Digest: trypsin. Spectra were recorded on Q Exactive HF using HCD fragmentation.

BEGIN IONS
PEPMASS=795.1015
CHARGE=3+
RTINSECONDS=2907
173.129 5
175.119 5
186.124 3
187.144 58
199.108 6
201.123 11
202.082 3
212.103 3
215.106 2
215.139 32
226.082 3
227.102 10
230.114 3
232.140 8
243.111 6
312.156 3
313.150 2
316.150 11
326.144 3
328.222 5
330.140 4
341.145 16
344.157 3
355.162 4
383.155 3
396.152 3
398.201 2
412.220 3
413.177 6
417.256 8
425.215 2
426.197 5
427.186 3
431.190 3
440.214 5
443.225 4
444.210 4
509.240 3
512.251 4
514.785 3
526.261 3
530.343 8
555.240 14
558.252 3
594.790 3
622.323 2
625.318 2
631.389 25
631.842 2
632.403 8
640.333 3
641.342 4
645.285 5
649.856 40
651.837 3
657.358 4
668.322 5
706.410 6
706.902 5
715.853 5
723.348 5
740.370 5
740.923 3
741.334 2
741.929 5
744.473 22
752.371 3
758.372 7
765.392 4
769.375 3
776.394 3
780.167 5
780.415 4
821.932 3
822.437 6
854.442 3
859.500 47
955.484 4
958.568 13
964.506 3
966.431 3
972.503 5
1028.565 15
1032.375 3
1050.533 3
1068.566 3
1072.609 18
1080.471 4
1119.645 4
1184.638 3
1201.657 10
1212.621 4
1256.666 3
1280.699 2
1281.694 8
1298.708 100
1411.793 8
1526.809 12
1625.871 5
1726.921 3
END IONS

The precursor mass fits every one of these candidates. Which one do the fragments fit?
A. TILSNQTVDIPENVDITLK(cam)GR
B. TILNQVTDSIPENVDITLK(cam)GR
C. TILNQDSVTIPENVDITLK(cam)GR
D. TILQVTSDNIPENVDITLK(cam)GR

A - TILSNQTVDIPENVDITLK(cam)GR.

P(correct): 0.90
Annotation:
| m/z | ion |
|---|---|
| 1298.71 | y11 |
| 187.14 | a2 |
| 859.50 | y7 |
| 649.86 | y11++ |
| 215.14 | b2 |
| 631.39 | y5 |
| 744.47 | y6 |
| 1072.61 | y9 |
| 341.15 | internal-PEN |
| 555.24 | internal-PENVD |
| 958.57 | y8 |
| 1526.81 | y13 |
| 316.15 | internal-TVD |
| 201.12 | internal-LS |
| 1201.66 | y10 |
| 227.10 | internal-PE |
| 1411.79 | y12 |
| 1281.69 | y11-NH3 |
| 530.34 | y4 |
| 232.14 | y2 |
| 417.26 | y3 |
| 199.11 | internal-PE-CO |
| 243.11 | internal-NQ |
| 175.12 | y1 |
| 972.50 | b9 |
| 440.21 | internal-PENV |
| 668.32 | internal-PENVDI |
| 173.13 | internal-LS-CO |
| 1625.87 | y14 |
| 328.22 | b3 |
| 444.21 | internal-QTVD |
| 955.48 | b9-NH3 |
| 330.14 | internal-SNQ |
| 657.36 | b6 |
| 641.34 | y11-NH3++ |
| 443.23 | internal-LSNQ |
| 202.08 | internal-SN |
| 1726.92 | y15 |
| 431.19 | internal-SNQT |
| 212.10 | internal-QT-H2O |
| 640.33 | b6-NH3 |
| 326.14 | internal-NQT-H2O |
| 1068.57 | b10-NH3 |
| 344.16 | internal-NQT |
| 230.11 | internal-QT |
| 1184.64 | y10-NH3 |
| 1280.70 | y11-H2O |